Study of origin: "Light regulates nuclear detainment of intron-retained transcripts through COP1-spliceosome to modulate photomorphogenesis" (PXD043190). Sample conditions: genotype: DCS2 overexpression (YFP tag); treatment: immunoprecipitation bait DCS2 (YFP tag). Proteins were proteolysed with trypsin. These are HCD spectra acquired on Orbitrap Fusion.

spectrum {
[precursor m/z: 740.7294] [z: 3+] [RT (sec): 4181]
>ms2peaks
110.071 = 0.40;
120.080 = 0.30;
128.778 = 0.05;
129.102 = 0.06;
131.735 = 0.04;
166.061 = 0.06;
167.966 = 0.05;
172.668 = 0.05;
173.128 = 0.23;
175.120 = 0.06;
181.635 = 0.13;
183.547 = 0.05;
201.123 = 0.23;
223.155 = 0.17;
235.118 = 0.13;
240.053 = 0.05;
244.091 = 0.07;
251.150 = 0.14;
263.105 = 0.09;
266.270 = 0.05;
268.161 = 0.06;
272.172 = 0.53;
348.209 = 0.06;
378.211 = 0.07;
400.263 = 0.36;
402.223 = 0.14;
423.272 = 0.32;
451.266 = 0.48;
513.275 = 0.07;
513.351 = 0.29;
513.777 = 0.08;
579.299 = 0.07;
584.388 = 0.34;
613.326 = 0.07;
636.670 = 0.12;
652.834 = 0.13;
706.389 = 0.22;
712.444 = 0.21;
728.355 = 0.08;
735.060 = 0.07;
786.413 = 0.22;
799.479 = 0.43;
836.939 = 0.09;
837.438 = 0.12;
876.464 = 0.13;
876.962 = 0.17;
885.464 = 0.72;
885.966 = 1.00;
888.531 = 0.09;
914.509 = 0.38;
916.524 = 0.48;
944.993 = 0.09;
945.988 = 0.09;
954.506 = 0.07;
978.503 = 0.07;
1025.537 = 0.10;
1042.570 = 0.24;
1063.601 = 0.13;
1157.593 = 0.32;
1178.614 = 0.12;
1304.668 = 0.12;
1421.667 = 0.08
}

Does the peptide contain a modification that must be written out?
None.

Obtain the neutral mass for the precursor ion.
Taking the proton mass 1.00728 off the m/z and then multiplying by 3 gives 2219.166 Da.

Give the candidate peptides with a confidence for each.
TVLHPTGPLFDQDSQALKPR (0.99)

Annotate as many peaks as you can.
y1: 175.120
y2: 272.172
y3: 400.263
y4: 513.351
y5: 584.388
y6: 712.444
y7: 799.479
y8: 914.509
y9: 1042.570
y10: 1157.593
y10²⁺: 579.299
y11: 1304.668
y11²⁺: 652.834
y14²⁺: 786.413
y15²⁺: 836.939
y16²⁺: 885.464
b2: 201.123
b4: 451.266
b7: 706.389
b8²⁺: 402.223
b9: 916.524
b10: 1063.601
b11: 1178.614
y6-NH3²⁺: 348.209
y9-NH3: 1025.537
y9-NH3²⁺: 513.275
y16-H2O²⁺: 876.464
y16-NH3²⁺: 876.962
y17-H2O²⁺: 944.993
a2: 173.128
a4: 423.272
a9: 888.531
prec-NH3³⁺: 735.060
internal LH-CO: 223.155
internal HP: 235.118
internal DQ: 244.091
internal LH: 251.150
internal FD: 263.105
Imm-H: 110.071
Imm-F: 120.080
y9-NH3²⁺ iso1: 513.777
y15²⁺ iso1: 837.438
y16²⁺ iso1: 885.966